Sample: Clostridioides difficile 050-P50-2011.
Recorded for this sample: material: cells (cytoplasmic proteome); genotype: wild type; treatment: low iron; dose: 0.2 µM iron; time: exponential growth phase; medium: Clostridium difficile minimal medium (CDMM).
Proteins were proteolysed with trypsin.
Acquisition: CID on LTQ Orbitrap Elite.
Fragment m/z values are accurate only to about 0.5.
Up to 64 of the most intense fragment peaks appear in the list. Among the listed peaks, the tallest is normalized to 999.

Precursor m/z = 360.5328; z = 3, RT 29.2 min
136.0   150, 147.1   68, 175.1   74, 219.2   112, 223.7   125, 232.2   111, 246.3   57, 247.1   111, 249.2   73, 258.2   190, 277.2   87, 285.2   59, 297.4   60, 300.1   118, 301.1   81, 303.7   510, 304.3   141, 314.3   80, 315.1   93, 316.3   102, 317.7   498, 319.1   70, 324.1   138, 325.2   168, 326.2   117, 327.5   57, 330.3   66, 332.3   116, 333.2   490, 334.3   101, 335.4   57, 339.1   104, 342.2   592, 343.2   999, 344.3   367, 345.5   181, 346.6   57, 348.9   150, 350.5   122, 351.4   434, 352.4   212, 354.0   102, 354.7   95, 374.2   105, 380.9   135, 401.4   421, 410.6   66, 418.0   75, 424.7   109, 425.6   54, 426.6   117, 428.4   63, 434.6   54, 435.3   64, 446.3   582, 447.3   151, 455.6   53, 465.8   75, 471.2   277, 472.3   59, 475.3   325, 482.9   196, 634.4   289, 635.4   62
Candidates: {"DKNIYITGR": 0.98}
Calculated monoisotopic mass: 1078.5771 Da
Precursor error: -0.5 ppm
Explained intensity: 31%
Observed mass: 1078.577 Da
Order not fixed by the main ion series: K2-I4
Annotated peaks: 446.3 [y4], 317.7 [b5^2], 333.2 [y3], 634.4 [b5], 471.2 [b4], 482.9 [y8^2], 447.3 [y4 M+1], 136.0 [imm. Y], 223.7 [y4^2], 232.2 [y2], 424.7 [b7^2], 374.2 [b6^2], 315.1 [y3-H2O], 175.1 [y1], 330.3 [a3], 635.4 [b5 M+1], 472.3 [b4 M+1]